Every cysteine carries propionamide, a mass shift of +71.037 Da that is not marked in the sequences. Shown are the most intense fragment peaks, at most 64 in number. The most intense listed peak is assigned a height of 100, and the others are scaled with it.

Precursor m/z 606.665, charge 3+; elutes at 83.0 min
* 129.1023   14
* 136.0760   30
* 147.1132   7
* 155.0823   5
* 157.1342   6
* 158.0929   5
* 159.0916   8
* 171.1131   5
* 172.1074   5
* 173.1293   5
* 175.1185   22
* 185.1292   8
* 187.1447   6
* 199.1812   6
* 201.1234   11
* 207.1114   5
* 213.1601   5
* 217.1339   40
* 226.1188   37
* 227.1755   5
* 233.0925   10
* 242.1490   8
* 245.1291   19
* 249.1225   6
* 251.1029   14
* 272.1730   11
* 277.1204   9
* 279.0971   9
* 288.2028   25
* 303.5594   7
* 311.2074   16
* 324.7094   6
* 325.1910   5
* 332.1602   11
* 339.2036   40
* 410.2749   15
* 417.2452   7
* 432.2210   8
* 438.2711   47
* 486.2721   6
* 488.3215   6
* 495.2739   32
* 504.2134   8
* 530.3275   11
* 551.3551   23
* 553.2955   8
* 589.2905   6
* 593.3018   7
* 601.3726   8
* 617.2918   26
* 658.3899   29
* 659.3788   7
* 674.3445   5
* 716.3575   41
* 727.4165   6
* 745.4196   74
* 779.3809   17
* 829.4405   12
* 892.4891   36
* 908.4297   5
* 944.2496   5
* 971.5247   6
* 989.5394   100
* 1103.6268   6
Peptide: YDPGALVIPFSGALELR [firm, 99%]
Mods: none
Source protein: Obg-like ATPase 1 (OLA1, Q2HJ33)
Order taken from the database: Y1-D2, P3-A5
Fragment matches:
  136.0760 imm. Y
  155.0823 int(PG)
  157.1342 int(AL-CO)
  158.0929 y1-NH3
  175.1185 y1
  185.1292 int(AL)
  213.1601 int(LV)
  217.1339 int(PF-CO)
  226.1188 int(PGA)
  242.1490 int(GAL)
  245.1291 int(PF)
  251.1029 a2
  279.0971 b2
  288.2028 y2
  332.1602 int(PFS)
  339.2036 int(PGAL)
  417.2452 y3
  438.2711 int(PGALV)
  486.2721 y9-H2O^2+
  495.2739 y9^2+
  504.2134 b5
  530.3275 y4
  551.3551 int(PGALVI)
  601.3726 y5
  617.2918 b6
  658.3899 y6
  716.3575 b7
  727.4165 y7-H2O
  745.4196 y7
  829.4405 b8
  892.4891 y8
  971.5247 y9-H2O
  989.5394 y9

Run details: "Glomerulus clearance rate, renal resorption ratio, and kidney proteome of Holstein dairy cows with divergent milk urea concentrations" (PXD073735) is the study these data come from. Organism of origin: Bos taurus. Experimental condition: strain: German Holstein; material: kidney cortex and medulla; medium: total mixed ration, 15% crude protein. The enzyme used for digestion was trypsin. The mass spectrometer used for acquisition was Q Exactive HF.